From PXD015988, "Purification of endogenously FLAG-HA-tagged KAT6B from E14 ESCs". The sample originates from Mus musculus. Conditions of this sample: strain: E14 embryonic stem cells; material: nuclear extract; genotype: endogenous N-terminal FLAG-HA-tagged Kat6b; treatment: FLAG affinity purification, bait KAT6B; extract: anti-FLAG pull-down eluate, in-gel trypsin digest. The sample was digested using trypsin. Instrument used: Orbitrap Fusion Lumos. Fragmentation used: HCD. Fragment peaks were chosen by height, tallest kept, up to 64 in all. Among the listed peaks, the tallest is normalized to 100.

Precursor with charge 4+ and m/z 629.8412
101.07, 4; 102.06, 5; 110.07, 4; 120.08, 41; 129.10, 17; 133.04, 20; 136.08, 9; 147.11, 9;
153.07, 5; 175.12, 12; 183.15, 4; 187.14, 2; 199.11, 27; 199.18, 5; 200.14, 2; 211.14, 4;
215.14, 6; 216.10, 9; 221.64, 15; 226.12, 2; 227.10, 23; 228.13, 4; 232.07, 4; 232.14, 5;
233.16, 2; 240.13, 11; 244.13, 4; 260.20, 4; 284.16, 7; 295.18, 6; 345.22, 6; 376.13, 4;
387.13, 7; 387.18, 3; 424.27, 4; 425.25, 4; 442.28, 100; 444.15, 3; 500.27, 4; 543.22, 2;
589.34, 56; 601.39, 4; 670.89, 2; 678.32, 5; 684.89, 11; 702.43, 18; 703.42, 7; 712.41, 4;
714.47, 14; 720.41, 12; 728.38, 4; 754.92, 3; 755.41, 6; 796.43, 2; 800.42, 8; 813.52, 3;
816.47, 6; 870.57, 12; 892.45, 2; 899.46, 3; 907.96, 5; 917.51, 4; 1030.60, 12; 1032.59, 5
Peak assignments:
175.12,y_1
232.14,y_2
345.22,y_3
442.28,y_4
221.64,y_4^2
589.34,y_5
295.18,y_5^2
702.43,y_6
816.47,y_7
917.51,y_8
796.43,y_21^3
387.18,b_3
500.27,b_4
728.38,b_6
684.89,b_12^2
720.41,b_13^2
800.42,b_14^2
907.96,b_16^2
424.27,y_4-H2O
425.25,y_4-NH3
240.13,b_2-H2O
899.46,b_16-NH3^2
102.06,a_1
183.15,internal-PL-CO
200.14,internal-NI-CO
211.14,internal-PL
216.10,internal-QS
228.13,internal-NI
232.07,internal-AC[Carbamidomethyl]
244.13,internal-DK
376.13,internal-C[Carbamidomethyl]TN
101.07,immonium Q
120.08,immonium F
133.04,immonium C(cam)
Suggested sequence: EKELLDKIQSAIAC[Carbamidomethyl]TNIFPLGR (99%)
PTMs: carbamidomethylation on C14 | Molecular formula: C111H186N30O34S | Monoisotopic mass: 2515.3468 Da | Error: -4.4 ppm | Intensity explained: 65% | Bond coverage: 14 of 21 | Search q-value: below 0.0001 | Organism: Mus musculus | Precursor neutral mass: 2515.336 Da